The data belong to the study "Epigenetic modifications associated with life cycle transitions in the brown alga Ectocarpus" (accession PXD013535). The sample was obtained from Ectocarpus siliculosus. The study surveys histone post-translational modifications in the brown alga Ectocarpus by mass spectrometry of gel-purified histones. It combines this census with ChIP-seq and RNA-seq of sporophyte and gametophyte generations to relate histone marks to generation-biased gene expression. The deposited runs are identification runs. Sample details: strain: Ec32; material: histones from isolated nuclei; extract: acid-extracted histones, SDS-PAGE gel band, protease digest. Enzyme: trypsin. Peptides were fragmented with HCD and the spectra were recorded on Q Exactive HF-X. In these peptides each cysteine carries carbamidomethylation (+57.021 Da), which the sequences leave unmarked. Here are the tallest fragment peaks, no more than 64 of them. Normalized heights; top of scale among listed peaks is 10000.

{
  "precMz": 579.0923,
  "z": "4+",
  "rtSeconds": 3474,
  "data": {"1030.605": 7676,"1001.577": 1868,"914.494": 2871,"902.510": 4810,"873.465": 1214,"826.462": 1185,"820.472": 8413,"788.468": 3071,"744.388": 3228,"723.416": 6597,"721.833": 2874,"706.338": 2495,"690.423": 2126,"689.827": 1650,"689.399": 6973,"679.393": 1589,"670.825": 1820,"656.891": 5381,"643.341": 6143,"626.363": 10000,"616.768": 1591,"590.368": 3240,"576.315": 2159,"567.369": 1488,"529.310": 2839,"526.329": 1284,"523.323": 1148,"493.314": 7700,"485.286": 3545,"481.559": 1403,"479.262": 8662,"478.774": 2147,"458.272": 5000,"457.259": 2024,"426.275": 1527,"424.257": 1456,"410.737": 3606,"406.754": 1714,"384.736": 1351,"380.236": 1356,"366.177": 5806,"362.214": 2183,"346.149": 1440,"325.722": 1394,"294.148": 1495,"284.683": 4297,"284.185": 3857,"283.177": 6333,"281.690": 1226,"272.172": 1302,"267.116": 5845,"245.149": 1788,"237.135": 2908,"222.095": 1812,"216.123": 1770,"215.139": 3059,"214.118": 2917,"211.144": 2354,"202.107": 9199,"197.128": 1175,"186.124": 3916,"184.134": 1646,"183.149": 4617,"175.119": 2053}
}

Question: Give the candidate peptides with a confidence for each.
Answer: VHEIPIVNVPGKPLPPPAPVSR
Confidence in the match: confident
Also possible: none close

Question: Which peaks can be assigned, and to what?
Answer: 175.119 y1, 183.149 int. IP-CO, 186.124 int. GK, 197.128 int. VP, 211.144 int. IP, 214.118 int. VN, 237.135 b2, 283.177 int. PGK, 362.214 y7++, 366.177 b3, 410.737 y8++, 424.257 int. PIVN, 426.275 int. IVNV, 458.272 y4, 479.262 b4, 493.314 int. PGKPL, 523.323 int. PIVNV, 529.310 y5, 576.315 b5, 590.368 int. PGKPLP, 626.363 y6, 656.891 y13++, 689.399 b6, 723.416 y7, 788.468 b7, 820.472 y8, 902.510 b8, 1001.577 b9, 1030.605 y10